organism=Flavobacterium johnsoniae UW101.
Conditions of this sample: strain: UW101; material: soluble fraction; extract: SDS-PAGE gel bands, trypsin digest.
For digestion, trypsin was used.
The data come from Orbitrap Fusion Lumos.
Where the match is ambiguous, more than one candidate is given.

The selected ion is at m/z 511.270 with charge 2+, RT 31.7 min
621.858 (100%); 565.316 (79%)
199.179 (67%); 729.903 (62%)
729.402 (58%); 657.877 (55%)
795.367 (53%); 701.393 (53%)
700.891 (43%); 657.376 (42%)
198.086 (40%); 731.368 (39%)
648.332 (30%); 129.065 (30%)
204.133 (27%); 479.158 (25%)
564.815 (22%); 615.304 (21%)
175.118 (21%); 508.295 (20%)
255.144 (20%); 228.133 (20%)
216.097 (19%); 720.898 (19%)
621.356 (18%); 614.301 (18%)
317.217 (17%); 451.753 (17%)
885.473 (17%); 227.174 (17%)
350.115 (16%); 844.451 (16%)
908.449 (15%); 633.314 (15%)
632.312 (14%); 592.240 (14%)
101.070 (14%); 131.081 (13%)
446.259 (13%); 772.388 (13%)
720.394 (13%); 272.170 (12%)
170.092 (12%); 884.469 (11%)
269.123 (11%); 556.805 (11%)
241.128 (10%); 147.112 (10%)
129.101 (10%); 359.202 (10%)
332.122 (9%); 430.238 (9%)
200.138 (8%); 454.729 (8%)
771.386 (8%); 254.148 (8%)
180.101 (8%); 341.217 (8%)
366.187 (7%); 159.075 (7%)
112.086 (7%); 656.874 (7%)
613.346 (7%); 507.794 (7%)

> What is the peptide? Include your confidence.
LLM(ox)W(ox)EIGK [probable, 90%]

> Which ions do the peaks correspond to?
147.11 is y1; 204.13 is y2; 317.22 is y3; 446.26 is y4; 648.33 is y5; 795.37 is y6; 908.45 is y7; 454.73 is y7++; 227.17 is b2; 129.10 is y1-H2O; 731.37 is y6-CH4SO; 844.45 is y7-CH4SO; 199.18 is a2

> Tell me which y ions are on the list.
y1, y2, y3, y4, y5, y6 and y7.